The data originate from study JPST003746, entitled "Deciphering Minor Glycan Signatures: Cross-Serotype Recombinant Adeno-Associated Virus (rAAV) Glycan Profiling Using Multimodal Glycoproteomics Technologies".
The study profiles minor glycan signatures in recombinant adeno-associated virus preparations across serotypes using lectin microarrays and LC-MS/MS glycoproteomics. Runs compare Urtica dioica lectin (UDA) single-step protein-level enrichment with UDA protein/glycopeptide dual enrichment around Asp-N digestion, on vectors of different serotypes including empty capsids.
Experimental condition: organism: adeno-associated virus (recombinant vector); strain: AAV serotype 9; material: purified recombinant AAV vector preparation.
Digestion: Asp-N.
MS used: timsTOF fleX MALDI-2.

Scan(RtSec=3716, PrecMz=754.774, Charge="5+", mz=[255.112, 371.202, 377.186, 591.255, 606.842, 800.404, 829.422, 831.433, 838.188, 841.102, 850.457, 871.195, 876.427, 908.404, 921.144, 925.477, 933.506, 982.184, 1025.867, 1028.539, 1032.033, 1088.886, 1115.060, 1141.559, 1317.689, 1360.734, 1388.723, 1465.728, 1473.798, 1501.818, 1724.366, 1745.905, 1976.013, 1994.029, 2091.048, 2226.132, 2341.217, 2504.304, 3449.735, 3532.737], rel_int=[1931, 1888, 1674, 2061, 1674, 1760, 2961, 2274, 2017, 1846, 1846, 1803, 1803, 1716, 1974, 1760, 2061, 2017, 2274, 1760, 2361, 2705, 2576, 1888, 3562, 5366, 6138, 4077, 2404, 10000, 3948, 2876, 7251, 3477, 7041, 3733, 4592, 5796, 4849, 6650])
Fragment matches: {"b3 +DRV": 371.20, "b11": 1317.69, "b12 +A": 1388.72, "b13 +L": 1501.82, "b15++ +PT": 850.46, "b18 +YNN": 2091.05, "b20 +HL": 2341.22, "b21 +Y": 2504.30, "b2-NH3": 255.11, "b32-H2O": 3532.74, "a12": 1360.73}
Best hit: DRVITTSTRTWALPTYNNHLYKQISNSTSGGSSN
ID confidence: weak, 60%
Competing matches: none found